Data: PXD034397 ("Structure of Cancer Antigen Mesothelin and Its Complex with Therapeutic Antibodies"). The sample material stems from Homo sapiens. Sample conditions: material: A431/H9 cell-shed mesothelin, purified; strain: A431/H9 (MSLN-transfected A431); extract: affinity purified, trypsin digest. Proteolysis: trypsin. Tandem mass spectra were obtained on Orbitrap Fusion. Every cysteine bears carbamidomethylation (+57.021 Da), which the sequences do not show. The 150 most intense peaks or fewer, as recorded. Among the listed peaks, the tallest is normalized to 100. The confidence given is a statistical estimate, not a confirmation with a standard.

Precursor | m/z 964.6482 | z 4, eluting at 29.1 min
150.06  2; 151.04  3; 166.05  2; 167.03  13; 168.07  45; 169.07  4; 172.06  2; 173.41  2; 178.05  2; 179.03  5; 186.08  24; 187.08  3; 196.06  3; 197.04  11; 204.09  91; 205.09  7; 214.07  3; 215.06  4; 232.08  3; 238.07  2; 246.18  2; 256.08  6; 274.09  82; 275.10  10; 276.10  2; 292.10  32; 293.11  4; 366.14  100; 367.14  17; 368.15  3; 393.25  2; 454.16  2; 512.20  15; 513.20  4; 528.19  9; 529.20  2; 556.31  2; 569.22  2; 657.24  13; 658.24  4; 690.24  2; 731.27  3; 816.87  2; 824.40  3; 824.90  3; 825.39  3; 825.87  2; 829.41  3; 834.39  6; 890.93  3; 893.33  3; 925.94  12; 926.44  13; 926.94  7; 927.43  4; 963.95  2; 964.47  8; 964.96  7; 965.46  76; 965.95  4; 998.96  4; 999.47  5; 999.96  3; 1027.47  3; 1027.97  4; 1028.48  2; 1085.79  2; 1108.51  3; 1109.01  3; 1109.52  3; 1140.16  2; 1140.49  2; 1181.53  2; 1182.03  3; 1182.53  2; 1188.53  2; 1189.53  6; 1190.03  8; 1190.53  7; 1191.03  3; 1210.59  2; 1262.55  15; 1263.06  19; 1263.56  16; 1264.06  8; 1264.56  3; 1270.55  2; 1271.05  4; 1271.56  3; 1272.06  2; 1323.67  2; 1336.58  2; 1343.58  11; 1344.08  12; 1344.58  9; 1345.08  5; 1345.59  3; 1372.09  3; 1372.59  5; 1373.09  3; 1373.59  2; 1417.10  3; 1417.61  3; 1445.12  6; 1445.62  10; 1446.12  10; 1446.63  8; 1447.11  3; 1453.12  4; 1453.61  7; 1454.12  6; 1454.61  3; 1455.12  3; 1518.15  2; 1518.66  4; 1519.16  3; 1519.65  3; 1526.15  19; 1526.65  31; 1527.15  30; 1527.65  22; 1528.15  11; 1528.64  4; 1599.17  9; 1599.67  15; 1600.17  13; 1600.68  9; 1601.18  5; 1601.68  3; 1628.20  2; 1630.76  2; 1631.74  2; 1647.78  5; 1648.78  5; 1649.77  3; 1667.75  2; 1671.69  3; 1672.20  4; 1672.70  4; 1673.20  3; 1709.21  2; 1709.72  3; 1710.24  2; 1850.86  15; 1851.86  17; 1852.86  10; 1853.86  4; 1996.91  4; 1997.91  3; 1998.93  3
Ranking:
#1 LAFQNMNGSEYFVK carrying about 2206 Da of N-glycan of unsettled composition, taking the precursor as the M+2 isotope peak (90%)
Neutral mass: 3854.564 Da
Ions assigned:
366.14: ox HexHexNAc
204.09: ox HexNAc
274.09: ox NeuAc-H2O
168.07: ox HexNAc-2H2O
292.10: ox NeuAc
186.08: ox HexNAc-H2O
1851.86: Y1+i
367.14: ox HexHexNAc+i
1850.86: Y1
512.20: ox HexHexNAcFuc
926.44: Y1²⁺+i
657.24: ox HexHexNAcNeuAc
925.94: Y1²⁺
275.10: ox NeuAc-H2O+i
1852.86: Y1+2i
528.19: ox Hex2HexNAc
1190.03: Y4²⁺+i
205.09: ox HexNAc+i
1190.53: Y4²⁺+2i
926.94: Y1²⁺+2i
1189.53: Y4²⁺
1647.78: Y0
1648.78: Y0+i
999.47: Y1+Fuc²⁺+i
1853.86: Y1+3i
658.24: ox HexHexNAcNeuAc+i
1996.91: Y1+Fuc
998.96: Y1+Fuc²⁺
1271.05: Y5²⁺+i
169.07: ox HexNAc-2H2O+i
1027.97: Y2²⁺+i
513.20: ox HexHexNAcFuc+i
293.11: ox NeuAc+i
1271.56: Y5²⁺+2i
1997.91: Y1+Fuc+i
824.40: Y0²⁺
1027.47: Y2²⁺
825.39: Y0²⁺+2i
1108.51: Y3²⁺
999.96: Y1+Fuc²⁺+2i
368.15: ox HexHexNAc+2i
1998.93: Y1+Fuc+2i
1109.01: Y3²⁺+i
1191.03: Y4²⁺+3i
824.90: Y0²⁺+i
829.41: y(7)
187.08: ox HexNAc-H2O+i
1270.55: Y5²⁺
1188.53: y(10)
529.20: ox Hex2HexNAc+i
1272.06: Y5²⁺+3i
276.10: ox NeuAc-H2O+2i
1028.48: Y2²⁺+2i
393.25: y(3)
246.18: y(2)
556.31: y(4)